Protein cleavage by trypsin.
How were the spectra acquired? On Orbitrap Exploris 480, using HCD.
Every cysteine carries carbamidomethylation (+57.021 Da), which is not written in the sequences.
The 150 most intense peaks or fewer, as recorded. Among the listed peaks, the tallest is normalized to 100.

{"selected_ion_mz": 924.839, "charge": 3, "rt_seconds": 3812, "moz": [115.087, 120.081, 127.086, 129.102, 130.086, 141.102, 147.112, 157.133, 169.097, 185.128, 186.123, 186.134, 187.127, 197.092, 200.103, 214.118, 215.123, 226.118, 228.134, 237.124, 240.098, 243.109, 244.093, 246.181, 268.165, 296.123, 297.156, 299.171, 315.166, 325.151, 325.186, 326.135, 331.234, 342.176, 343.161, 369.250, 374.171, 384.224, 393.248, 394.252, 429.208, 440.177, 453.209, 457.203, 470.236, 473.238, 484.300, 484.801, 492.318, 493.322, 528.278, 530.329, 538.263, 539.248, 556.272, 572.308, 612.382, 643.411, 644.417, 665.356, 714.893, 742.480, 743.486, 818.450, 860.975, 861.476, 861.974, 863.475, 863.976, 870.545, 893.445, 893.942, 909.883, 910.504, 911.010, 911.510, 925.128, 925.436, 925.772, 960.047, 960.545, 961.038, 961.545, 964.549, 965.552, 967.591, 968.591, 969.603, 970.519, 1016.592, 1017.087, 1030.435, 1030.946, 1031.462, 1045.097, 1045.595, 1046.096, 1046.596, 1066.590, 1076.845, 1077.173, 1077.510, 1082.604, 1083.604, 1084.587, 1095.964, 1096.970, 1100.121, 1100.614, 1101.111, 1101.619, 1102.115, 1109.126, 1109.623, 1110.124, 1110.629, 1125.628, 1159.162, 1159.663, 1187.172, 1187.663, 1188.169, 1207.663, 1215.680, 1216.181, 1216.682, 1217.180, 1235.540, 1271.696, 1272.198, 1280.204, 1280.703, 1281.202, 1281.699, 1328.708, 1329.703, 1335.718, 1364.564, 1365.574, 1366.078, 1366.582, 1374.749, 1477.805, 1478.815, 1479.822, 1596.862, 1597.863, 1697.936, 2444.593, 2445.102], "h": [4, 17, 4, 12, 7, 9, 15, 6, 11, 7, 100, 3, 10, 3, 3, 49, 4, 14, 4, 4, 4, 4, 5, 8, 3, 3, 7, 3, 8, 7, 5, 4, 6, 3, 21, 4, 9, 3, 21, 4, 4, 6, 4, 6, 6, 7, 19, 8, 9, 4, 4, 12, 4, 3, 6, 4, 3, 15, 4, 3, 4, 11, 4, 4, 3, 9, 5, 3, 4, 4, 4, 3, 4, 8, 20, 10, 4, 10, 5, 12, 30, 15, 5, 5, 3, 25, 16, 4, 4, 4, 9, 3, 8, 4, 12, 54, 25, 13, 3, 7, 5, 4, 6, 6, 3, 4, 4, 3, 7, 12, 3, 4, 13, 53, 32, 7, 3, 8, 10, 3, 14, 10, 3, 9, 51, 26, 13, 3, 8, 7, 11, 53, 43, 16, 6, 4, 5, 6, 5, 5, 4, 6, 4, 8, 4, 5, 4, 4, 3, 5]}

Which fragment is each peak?
147.112 -> y1; 246.181 -> y2; 393.248 -> y3; 492.318 -> y4; 964.549 -> y8; 1477.805 -> y13; 860.975 -> y15(2+); 910.504 -> y16(2+); 960.047 -> y17(2+); 1016.592 -> y18(2+); 1045.097 -> y19(2+); 1109.126 -> y20(2+); 1187.172 -> y22(2+); 1215.680 -> y23(2+); 1280.204 -> y24(2+); 214.118 -> b2; 343.161 -> b3; 457.203 -> b5; 556.272 -> b6; 129.102 -> y1-H2O; 130.086 -> y1-NH3; 1100.121 -> y20-H2O(2+); 1100.614 -> y20-NH3(2+); 1271.696 -> y24-NH3(2+); 197.092 -> b2-NH3; 325.151 -> b3-H2O; 326.135 -> b3-NH3; 440.177 -> b5-NH3; 538.263 -> b6-H2O; 539.248 -> b6-NH3; 1374.749 -> b14-H2O; 186.123 -> a2; 315.166 -> a3; 429.208 -> a5; 528.278 -> a6; 244.093 -> internal EGG; 299.171 -> internal QGL; 342.176 -> internal GGVQ; 369.250 -> internal GLVV; 374.171 -> internal PFE; 473.238 -> internal PFEV; 572.308 -> internal PFEVV; 120.081 -> immonium F; 187.127 -> a2 isotope; 215.123 -> b2 isotope; 394.252 -> y3 isotope; 493.322 -> y4 isotope; 965.552 -> y8 isotope; 1017.087 -> y18(2+) isotope; 1101.111 -> y20-NH3(2+) isotope; 1101.619 -> y20-NH3(2+) 2nd isotope; 1102.115 -> y20-NH3(2+) 3rd isotope; 1272.198 -> y24-NH3(2+) isotope

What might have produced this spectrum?
NVEGGVQGLVVSRPPFATPFEVVFVK
Est. probability: 99%
Not ruled out: n/a

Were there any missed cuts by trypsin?
Missed cleavages: none.

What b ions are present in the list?
b2, b3, b5 and b6.